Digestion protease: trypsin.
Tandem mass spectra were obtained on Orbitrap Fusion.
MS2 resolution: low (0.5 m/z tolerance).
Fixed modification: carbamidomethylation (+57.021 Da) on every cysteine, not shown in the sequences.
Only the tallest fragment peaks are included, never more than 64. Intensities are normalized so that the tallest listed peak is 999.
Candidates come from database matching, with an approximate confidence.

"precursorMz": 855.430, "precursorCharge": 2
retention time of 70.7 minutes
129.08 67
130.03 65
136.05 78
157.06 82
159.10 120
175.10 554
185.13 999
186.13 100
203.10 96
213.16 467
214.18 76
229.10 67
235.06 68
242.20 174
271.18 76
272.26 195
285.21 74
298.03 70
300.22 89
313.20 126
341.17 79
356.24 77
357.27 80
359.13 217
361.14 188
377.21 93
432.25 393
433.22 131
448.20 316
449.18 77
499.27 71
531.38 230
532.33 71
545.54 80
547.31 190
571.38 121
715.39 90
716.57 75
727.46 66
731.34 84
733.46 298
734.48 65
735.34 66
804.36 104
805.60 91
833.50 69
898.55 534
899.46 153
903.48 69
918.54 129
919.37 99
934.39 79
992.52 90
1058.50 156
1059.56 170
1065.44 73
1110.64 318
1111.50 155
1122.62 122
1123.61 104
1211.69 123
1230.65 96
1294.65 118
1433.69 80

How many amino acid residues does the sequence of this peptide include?
It has 17 residues.

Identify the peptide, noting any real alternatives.
AGIAADTPDPVMGEIPR, probability 99%

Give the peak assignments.
- b2, 129.08
- y1, 175.10
- b3, 242.20
- y2, 272.26
- a4, 285.21
- b4, 313.20
- a5, 356.24
- b6, 499.27
- y5, 571.38
- y8, 898.55
- y8 13C, 899.46
- y10, 1110.64
- y10 13C, 1111.50
- y11, 1211.69

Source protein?
Amidohydrolase family protein (MSMEG_0445, A0QPM0), residues 160 to 176.